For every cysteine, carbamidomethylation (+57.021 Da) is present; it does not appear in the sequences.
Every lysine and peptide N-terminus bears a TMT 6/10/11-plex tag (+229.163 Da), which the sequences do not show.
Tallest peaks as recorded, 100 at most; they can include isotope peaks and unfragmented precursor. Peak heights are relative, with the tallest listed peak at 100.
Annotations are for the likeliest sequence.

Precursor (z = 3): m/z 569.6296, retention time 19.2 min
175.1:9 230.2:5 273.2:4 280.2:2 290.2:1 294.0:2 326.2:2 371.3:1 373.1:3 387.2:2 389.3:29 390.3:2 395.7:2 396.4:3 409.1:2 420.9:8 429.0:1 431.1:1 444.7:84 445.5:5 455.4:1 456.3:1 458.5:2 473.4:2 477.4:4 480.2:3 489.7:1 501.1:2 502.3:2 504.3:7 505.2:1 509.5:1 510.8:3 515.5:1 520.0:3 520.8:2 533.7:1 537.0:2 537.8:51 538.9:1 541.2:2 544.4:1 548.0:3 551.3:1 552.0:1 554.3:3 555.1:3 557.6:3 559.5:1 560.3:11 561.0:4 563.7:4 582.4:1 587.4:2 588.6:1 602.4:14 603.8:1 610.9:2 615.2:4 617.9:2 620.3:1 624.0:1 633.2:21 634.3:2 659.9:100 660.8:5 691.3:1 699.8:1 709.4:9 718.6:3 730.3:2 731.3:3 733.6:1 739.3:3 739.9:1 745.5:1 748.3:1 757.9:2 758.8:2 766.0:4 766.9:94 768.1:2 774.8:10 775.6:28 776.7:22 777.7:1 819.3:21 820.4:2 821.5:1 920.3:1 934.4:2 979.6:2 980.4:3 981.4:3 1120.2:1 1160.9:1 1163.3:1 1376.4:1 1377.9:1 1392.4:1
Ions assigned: y1 = 175.1, y3 = 389.3, y4 = 504.3, y5 = 633.2, y7 = 819.3, b1 = 587.4, b2 2+ = 387.2, b3 2+ = 444.7, b5 2+ = 537.8, b6 2+ = 602.4, b7 2+ = 659.9, b8 2+ = 709.4, b9 2+ = 766.9, y2-NH3 = 273.2, y5-H2O = 615.2, y6-NH3 = 731.3, parent-H2O 3+ = 563.7, y3 13C = 390.3, y4 13C = 505.2, b1 13C = 588.6, y5 13C = 634.3, y7 13C = 820.4
Candidate peptides:
- KWDADEDVDR (near certain)
Mods: only the fixed ones
Theoretical neutral mass: 1705.8677 Da
Explained intensity: 68%
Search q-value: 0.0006
Precursor neutral mass: 1705.867 Da
Residues the ladder does not order: A4-D5

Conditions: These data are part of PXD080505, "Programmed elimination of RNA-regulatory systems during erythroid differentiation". Organisms in this study: Homo sapiens and Mus musculus. Sample details: material: sorted blood reticulocytes; method: TMT multiplexed, SPS-MS3 with FAIMS; fraction: BPRP fraction 12. The protease here was trypsin. Ion dissociation was performed by CID. Fragments were measured at unit resolution, so match them within 0.5 m/z.